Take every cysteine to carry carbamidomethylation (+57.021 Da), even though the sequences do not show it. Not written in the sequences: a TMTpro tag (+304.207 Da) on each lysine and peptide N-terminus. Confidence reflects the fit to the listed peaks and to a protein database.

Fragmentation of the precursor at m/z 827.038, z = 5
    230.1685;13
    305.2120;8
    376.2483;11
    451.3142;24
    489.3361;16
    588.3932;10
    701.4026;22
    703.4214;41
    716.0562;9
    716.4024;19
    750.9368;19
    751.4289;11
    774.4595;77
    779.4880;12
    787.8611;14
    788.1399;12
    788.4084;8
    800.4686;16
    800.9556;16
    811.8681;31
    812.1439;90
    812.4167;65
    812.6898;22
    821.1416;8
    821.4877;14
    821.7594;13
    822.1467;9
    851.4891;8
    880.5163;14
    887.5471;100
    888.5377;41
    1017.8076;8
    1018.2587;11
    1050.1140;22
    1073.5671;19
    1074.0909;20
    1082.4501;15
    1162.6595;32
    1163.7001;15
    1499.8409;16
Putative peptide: AIVDALPPPCESACTVPTDVDKWFHHQK [90%]
Mods: only the fixed ones
Molecular formula: C167[13C]21H291N41[15N]6O52S2
Calculated monoisotopic mass: 4130.1539 Da
Share of listed intensity explained: 34%
Cleavages seen: 8 of 27
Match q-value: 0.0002
Measured neutral mass: 4130.154 Da
Residues the ladder does not order: P7-V16, P17-Q27
Peaks accounted for: b6 (887.5471), b5 (774.4595), b4 (703.4214), y1 (451.3142), y12²⁺ (1073.5671), b2 (489.3361), b1 (376.2483), b3 (588.3932), y12³⁺ (716.0562), cleaved tag (305.2120)

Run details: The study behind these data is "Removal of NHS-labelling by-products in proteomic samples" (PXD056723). Species in the dataset: Homo sapiens and Bos taurus. Experimental condition: strain: Expi293; material: cell line tryptic peptides; treatment: Tris quench. Proteolysis: trypsin. How were the spectra acquired? On Orbitrap Ascend, using HCD.